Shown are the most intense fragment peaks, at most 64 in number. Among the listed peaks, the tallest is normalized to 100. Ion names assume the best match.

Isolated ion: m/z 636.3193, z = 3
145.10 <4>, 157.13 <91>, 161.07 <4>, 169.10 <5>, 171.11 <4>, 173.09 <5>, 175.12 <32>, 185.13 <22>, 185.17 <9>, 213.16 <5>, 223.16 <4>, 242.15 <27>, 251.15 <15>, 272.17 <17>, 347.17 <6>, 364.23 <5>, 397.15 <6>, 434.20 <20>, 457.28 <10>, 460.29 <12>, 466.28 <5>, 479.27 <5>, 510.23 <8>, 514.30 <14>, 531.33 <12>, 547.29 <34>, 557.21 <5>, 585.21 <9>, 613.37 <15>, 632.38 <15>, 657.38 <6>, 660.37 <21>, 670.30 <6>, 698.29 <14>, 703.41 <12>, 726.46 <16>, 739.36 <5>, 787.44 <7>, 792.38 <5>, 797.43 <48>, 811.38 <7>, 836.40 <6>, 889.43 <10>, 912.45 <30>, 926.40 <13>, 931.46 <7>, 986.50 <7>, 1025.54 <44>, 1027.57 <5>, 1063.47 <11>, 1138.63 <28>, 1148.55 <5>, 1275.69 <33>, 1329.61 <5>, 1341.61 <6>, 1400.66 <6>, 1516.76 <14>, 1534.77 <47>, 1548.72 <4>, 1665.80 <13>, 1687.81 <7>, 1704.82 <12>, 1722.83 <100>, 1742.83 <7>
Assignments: 175.12 is y1; 347.17 is y3; 434.20 is y4; 547.29 is y5; 660.37 is y6; 797.43 is y7; 912.45 is y8; 1025.54 is y9; 1138.63 is y10; 1275.69 is y11; 1534.77 is y14; 1665.80 is y15; 1722.83 is y16; 185.13 is b2; 242.15 is b3; 1516.76 is y14-H2O; 1704.82 is y16-H2O; 157.13 is a2; 171.11 is internal IG; 223.16 is internal HL-CO; 251.15 is internal HL; 364.23 is internal HLL; 397.15 is internal GSDH; 479.27 is internal DHLL
Rank 1: AIGMGSDHLLDHLLSGDR
ID confidence: 99%
Molecular formula: C80H131N25O27S; Calculated mass: 1905.9367 Da; Error: -0.3 ppm; Bond coverage: 13 of 17; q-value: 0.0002; Neutral mass: 1905.936 Da; Stretches of unproven order: A1-I2, G5-D7, G16-D17

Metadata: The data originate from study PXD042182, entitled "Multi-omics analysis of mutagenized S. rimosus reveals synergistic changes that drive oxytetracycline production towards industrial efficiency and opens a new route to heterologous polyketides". Organism(s): Streptomyces rimosus subsp. rimosus. The sample: material: cells. Proteins were subjected to digestion with trypsin. The measurements were made on Q Exactive HF. These are deconvoluted peaks, so an ion of higher charge, the precursor included, can appear at its 1+ m/z.